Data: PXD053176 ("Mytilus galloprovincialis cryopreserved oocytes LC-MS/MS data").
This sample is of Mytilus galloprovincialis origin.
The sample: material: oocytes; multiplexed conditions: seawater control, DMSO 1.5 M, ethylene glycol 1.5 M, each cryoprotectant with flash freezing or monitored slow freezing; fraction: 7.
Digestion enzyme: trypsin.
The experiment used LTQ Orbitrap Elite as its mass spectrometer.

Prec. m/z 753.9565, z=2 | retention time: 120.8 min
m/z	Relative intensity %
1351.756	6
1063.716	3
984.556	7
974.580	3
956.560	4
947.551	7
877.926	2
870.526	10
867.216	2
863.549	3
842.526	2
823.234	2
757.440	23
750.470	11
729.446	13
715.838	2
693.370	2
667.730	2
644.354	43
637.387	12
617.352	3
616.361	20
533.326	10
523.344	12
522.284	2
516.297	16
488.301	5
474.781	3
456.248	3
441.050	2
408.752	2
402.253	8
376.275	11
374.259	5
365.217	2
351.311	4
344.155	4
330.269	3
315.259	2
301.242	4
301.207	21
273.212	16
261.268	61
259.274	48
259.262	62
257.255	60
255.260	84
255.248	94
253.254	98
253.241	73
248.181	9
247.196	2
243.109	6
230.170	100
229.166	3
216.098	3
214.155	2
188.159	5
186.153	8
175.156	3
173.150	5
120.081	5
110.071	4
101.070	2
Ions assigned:
- 376.28: y1 +K(tmt)
- 523.34: y2 +F
- 637.39: y3 +N
- 750.47: y4 +L
- 863.55: y5 +L
- 301.21: b1 +(tmt)-A
- 402.25: b2 +T
- 516.30: b3 +N
- 644.35: b4 +Q
- 757.44: b5 +L
- 870.53: b6 +L
- 974.58: y6-NH3
- 273.21: a1
- 374.26: a2
- 488.30: a3
- 616.36: a4
- 729.45: a5
- 842.53: a6
- 344.16: int. TNQ
- 101.07: immonium Q
- 120.08: immonium F
- 230.17: whole tag
Candidate: (tmt)-ATNQLLNFK(tmt) [firm, 99%]
Theoretical neutral mass: 1505.8972 Da
Bond coverage: 8 of 8
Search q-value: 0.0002
Neutral mass: 1505.898 Da
Order not shown by the fragments: none